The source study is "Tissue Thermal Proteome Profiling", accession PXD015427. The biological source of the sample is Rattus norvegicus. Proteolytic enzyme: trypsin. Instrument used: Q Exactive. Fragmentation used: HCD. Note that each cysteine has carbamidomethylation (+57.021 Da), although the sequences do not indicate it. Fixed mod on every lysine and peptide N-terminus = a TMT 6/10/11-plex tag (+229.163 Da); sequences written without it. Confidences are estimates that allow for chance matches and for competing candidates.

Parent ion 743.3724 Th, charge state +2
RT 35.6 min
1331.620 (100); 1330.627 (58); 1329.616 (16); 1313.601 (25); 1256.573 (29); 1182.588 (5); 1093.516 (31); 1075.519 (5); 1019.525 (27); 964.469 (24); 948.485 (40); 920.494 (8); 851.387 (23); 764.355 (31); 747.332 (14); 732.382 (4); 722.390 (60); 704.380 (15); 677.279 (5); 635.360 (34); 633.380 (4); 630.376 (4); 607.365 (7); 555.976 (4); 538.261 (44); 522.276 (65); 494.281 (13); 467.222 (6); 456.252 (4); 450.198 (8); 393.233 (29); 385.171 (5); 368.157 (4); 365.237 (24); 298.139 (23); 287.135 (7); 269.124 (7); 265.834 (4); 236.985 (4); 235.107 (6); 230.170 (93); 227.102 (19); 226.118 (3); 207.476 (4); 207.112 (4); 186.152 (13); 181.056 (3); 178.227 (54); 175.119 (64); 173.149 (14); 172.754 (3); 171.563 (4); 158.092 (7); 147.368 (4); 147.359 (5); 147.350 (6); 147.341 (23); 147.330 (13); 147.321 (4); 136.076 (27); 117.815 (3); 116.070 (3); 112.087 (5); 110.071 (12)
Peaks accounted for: y1 +R (175.119), y3 +YE (467.222), y4 +A (538.261), y6 +PE (764.355), y7 +S (851.387), y8 +I (964.469), y9 +E (1093.516), b1 +Y (393.233), b2 +E (522.276), b3 +I (635.360), b4 +S (722.390), b6 +PE (948.485), b7 +A (1019.525), b8 +Y (1182.588), y1-NH3 (158.092), y2-NH3 (287.135), y3-NH3 (450.198), y6-NH3 (747.332), b4-H2O (704.380), a1 (365.237), a2 (494.281), a3 (607.365), a6 (920.494), int. AY-CO (207.112), int. PE (227.102), int. AY (235.107), int. PEA (298.139), int. SPEA (385.171), Imm-R-NH3 (112.087), Imm-Y (136.076), whole tag (230.170)
Leading candidate: YEISPEAYER (prob. 99%)
Mods: only the fixed ones; Calculated mass: 1484.7350 Da; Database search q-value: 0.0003; Observed mass: 1484.730 Da